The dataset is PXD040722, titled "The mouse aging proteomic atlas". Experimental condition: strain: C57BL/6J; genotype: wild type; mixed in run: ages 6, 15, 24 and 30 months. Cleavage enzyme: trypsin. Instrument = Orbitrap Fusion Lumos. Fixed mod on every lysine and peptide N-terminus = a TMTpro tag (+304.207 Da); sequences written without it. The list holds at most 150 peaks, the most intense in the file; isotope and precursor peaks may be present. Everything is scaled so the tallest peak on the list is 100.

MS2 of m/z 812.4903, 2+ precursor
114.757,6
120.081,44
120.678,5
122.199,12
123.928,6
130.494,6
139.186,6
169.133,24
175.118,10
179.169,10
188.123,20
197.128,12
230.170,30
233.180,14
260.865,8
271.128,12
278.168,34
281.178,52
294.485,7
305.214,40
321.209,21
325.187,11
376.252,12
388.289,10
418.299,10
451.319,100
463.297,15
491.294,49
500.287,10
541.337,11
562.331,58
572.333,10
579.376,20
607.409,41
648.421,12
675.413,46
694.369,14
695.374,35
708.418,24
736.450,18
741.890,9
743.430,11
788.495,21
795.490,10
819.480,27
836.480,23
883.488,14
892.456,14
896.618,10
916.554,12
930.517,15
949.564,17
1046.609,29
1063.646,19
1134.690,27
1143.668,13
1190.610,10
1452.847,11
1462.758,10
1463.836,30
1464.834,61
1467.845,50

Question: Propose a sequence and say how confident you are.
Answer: WALLQEQK 0.99

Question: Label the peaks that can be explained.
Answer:
451.319  y1
579.376  y2
708.418  y3
836.480  y4
949.564  y5
491.294  b1
562.331  b2
675.413  b3
788.495  b4
916.554  b5
463.297  a1
305.214  intact tag